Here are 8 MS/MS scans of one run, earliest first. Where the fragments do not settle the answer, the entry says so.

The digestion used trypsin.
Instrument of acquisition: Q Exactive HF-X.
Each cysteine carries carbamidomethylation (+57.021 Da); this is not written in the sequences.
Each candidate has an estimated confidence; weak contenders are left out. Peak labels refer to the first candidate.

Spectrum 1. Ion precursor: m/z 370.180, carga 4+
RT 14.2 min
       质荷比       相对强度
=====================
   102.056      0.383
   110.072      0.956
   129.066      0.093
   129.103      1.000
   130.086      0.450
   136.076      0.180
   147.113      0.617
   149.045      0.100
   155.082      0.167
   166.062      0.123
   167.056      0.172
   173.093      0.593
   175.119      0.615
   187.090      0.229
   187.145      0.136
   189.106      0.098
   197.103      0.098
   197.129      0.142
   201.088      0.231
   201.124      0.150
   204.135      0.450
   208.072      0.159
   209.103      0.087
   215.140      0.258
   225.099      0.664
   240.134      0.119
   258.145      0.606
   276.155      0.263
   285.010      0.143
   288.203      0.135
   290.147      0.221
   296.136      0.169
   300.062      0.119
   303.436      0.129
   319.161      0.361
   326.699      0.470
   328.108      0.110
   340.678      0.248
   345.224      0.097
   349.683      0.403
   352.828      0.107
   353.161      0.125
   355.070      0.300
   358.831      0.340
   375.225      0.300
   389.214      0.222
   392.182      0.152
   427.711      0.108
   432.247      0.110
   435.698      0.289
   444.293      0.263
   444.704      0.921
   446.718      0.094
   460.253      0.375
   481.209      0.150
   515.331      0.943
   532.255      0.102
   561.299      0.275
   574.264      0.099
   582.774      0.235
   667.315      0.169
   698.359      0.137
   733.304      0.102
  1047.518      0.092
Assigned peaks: y1 147.11, y2 204.14, y3 319.16, y4 432.25, y8²⁺ 446.72, y10²⁺ 532.26, y11²⁺ 582.77, b2 201.09, y1-H2O 129.10, y1-NH3 130.09, y11-NH3²⁺ 574.26, a2 173.09, Imm-E 102.06, Imm-H 110.07
Suggested sequence: AEITGNHDAHLN[Deamidated]GK (confidence 99%)
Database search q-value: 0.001
Precursor neutral mass: 1476.691 Da

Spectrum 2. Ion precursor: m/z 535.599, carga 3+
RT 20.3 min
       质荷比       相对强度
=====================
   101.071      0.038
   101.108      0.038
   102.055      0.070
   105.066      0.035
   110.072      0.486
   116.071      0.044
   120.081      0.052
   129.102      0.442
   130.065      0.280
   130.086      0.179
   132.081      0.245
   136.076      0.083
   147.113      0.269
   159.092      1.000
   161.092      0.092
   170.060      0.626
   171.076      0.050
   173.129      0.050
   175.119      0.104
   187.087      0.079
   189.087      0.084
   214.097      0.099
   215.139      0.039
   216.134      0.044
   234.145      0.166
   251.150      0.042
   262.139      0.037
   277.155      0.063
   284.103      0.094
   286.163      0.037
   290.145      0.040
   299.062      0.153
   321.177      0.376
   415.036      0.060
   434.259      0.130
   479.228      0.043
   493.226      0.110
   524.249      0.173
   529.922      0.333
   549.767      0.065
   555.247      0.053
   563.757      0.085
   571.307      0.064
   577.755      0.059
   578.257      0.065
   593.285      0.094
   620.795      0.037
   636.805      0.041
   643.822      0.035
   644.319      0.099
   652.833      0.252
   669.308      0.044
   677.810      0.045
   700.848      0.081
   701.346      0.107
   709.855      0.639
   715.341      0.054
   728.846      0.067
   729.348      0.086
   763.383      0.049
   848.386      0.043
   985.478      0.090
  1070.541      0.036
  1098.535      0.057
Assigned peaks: y1 147.11, y2 234.15, y3 321.18, y3²⁺ 161.09, y4 434.26, y5²⁺ 286.16, y10²⁺ 571.31, y11²⁺ 652.83, y12²⁺ 709.86, y1-H2O 129.10, y1-NH3 130.09, y2-H2O 216.13, y5-H2O²⁺ 277.16, y11-H2O²⁺ 643.82, y11-NH3²⁺ 644.32, y12-H2O²⁺ 700.85, y12-NH3²⁺ 701.35, b2-NH3 284.10, b9-NH3²⁺ 577.76, b11-NH3²⁺ 677.81, p-NH3³⁺ 529.92, internal-ST-H2O 171.08, internal-ST 189.09, internal-HL 251.15, Imm-K 101.11, Imm-E 102.06, Imm-H 110.07, Imm-Y 136.08, Imm-W 159.09, b9-NH3²⁺+i 578.26
Suggested sequence: WNYRPESTHLSSK (confidence 99%)
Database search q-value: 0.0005
Precursor neutral mass: 1603.775 Da

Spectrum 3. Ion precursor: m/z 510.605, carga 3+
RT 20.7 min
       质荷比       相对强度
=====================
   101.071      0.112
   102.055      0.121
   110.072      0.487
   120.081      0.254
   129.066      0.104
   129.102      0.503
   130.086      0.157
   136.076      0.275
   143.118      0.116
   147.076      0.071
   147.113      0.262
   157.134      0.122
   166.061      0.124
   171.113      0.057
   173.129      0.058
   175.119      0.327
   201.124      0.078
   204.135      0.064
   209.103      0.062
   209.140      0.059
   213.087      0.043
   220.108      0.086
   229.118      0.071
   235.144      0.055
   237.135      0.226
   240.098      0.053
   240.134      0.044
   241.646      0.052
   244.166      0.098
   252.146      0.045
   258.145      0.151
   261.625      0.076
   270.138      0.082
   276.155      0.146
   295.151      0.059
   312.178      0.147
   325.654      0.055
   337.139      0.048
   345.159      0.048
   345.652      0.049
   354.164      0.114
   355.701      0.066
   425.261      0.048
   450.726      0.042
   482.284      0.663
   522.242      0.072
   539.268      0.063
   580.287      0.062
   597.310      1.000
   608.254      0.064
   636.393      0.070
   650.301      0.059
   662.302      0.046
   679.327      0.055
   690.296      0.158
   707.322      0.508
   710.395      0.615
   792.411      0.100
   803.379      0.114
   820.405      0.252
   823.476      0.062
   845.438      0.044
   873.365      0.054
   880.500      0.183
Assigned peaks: y1 175.12, y2 312.18, y3 425.26, y4 482.28, y4²⁺ 241.65, y5 597.31, y6 710.40, y6²⁺ 355.70, y7 823.48, y8 880.50, b2 237.14, b5 522.24, b5²⁺ 261.63, b6 650.30, b6²⁺ 325.65, b7 707.32, b7²⁺ 354.16, b8 820.41, y2-NH3 295.15, y5-NH3 580.29, b7-NH3 690.30, b7-H2O²⁺ 345.16, b7-NH3²⁺ 345.65, b8-NH3 803.38, a2 209.14, a7 679.33, a8 792.41, internal-GL-CO 143.12, internal-GL 171.11, internal-ID-CO 201.12, internal-ID 229.12, Imm-Q 101.07, Imm-H 110.07
Suggested sequence: VHNNGQGLIDGIHR (confidence 99%)
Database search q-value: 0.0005
Precursor neutral mass: 1528.793 Da

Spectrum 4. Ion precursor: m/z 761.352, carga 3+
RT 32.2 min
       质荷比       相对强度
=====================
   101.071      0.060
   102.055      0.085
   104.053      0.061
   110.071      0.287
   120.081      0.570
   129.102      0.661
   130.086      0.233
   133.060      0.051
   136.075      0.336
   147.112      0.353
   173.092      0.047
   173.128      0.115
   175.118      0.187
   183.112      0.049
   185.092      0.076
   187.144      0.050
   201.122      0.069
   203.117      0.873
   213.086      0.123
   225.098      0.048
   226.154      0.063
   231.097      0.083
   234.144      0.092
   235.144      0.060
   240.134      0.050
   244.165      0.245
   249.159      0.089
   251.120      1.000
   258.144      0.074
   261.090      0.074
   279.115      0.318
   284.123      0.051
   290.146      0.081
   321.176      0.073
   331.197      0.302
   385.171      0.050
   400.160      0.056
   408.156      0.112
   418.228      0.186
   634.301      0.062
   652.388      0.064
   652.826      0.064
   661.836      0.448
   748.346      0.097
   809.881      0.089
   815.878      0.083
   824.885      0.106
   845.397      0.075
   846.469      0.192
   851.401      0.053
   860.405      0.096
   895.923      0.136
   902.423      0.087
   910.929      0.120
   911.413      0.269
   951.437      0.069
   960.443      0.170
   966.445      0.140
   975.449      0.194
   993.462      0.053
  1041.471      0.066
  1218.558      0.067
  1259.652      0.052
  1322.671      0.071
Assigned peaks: y1 147.11, y2 234.14, y3 331.20, y4 418.23, y6 634.30, y7 748.35, y8 911.41, b2 279.12, b3 408.16, y1-H2O 129.10, y1-NH3 130.09, y17-H2O²⁺ 993.46, a2 251.12, internal-TA 173.09, internal-SL-CO 173.13, internal-SL-H2O 183.11, internal-SP 185.09, internal-SL 201.12, internal-ET-H2O 213.09, internal-ET 231.10, internal-ME 261.09, Imm-E 102.06, Imm-M 104.05, Imm-F 120.08, Imm-Y 136.08
Suggested sequence: FMETATESLAK[Hex]YNSESPSK (confidence 75%)
Precursor neutral mass: 2281.034 Da

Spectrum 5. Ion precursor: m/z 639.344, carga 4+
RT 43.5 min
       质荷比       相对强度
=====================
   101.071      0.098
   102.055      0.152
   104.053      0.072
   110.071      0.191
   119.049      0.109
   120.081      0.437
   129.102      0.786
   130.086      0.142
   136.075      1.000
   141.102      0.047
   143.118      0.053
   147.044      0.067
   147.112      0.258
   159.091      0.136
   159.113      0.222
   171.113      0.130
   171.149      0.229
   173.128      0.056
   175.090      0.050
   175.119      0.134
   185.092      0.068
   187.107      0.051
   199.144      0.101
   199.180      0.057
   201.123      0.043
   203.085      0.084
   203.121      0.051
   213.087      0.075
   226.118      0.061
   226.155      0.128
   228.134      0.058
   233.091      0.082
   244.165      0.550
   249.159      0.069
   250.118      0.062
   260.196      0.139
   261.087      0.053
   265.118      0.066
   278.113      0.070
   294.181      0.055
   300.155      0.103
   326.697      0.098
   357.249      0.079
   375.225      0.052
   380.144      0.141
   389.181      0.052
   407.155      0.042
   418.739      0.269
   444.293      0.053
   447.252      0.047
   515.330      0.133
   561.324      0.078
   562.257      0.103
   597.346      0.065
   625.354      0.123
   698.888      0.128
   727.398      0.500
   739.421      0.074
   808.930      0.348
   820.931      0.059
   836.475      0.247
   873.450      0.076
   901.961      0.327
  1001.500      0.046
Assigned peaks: y1 175.12, y4 444.29, y5 515.33, y6²⁺ 326.70, y7 739.42, y8 836.48, y8²⁺ 418.74, Imm-E 102.06, Imm-H 110.07, Imm-Y 136.08
Suggested sequence: RPVHEYKGCHLARIPSHAVVAR isolated at M+1 (confidence 90%)
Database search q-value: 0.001
Precursor neutral mass: 2553.347 Da (M+1 peak)

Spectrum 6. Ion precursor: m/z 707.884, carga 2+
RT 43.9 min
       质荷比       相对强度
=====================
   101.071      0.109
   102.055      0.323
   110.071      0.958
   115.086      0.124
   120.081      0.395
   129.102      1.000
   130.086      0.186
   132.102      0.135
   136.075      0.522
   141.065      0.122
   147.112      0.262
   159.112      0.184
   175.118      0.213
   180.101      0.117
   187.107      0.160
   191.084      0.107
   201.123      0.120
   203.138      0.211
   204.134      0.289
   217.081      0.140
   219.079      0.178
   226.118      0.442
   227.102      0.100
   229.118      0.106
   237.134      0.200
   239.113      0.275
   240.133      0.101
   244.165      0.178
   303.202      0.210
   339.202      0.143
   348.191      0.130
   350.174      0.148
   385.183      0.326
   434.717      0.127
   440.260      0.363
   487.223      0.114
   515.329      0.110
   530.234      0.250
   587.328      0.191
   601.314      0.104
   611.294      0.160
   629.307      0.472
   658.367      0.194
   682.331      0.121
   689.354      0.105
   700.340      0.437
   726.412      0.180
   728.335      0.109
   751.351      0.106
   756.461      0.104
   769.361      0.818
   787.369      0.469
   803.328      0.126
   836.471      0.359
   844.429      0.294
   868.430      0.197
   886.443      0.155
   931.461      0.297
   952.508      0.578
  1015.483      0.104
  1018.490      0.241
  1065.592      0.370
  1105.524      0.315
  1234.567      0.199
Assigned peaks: y1 132.10, y2 203.14, y3 350.17, y6 689.35, b7 726.41, b9 952.51, b10 1065.59, Imm-Q 101.07, Imm-E 102.06
Suggested sequence: KAPQLTSPELM[Oxidation]AL (confidence 80%)
Precursor neutral mass: 1413.753 Da

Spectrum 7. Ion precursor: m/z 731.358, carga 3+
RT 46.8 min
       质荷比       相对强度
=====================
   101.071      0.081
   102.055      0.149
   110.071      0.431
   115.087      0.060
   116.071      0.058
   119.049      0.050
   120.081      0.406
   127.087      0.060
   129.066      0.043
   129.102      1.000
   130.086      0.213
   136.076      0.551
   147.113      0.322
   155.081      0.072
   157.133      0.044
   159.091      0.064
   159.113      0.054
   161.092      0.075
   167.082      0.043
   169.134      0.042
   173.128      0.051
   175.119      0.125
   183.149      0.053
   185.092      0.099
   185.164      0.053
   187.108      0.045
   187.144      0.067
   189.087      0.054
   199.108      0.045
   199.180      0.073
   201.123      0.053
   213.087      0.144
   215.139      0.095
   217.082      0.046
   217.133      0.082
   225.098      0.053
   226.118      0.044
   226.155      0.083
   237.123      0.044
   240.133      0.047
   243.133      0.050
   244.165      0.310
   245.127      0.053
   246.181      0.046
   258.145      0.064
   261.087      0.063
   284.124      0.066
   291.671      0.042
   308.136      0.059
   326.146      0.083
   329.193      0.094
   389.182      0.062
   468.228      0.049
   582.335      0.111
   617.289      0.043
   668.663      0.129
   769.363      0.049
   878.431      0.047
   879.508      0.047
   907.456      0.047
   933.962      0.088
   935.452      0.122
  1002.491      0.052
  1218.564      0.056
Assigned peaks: y1 147.11, y10 935.45, y10²⁺ 468.23, b5 617.29, y1-H2O 129.10, y1-NH3 130.09, y2-NH3 187.11, Imm-Q 101.07, Imm-H 110.07
Suggested sequence: HRADHRSSPNVAN[Ammonia-loss]QPPSPGGK (confidence 20%); or HRADHRSSPNVANQ[Ammonia-loss]PPSPGGK (confidence 10%)
The site of the modification is ambiguous.
Precursor neutral mass: 2191.052 Da

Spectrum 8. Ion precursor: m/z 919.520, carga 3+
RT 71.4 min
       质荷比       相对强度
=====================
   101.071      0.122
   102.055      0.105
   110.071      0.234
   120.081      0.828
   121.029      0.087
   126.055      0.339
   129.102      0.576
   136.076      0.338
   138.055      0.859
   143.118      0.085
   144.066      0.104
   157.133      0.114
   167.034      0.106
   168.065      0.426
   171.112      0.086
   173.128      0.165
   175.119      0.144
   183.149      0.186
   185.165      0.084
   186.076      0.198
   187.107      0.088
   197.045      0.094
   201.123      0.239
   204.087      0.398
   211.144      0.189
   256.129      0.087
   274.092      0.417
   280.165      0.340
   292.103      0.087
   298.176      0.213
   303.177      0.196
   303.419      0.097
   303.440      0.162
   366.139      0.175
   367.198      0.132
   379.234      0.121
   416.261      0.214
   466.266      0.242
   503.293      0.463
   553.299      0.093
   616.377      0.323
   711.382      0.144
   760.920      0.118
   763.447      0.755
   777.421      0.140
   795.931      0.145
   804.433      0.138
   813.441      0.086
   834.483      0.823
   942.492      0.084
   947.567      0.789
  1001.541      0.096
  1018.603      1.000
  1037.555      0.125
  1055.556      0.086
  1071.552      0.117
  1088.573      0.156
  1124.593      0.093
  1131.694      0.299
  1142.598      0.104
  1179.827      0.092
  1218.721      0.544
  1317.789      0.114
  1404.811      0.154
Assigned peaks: y1 175.12, y3 303.18, y4 416.26, y5 503.29, y6 616.38, y7 763.45, y8 834.48, y9 947.57, y10 1018.60, y11 1131.69, y12 1218.72, y13 1317.79, y14 1404.81, b7 942.49, b9 1142.60, b14²⁺ 813.44, b8-H2O 1037.56, b9-H2O 1124.59, b12-H2O²⁺ 711.38, b13-H2O²⁺ 760.92, b14-H2O²⁺ 804.43, internal-LG-CO 143.12, internal-LG 171.11, internal-LS-CO 173.13, internal-PL-CO 183.15, internal-SV 187.11, internal-LS 201.12, internal-PL 211.14, internal-LSP-H2O 280.17, internal-LSP 298.18, Imm-F 120.08
Suggested sequence: NPNK[Hex]NVILSPLSVSIALAFLSLGAR (confidence 85%)
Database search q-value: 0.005
Precursor neutral mass: 2755.538 Da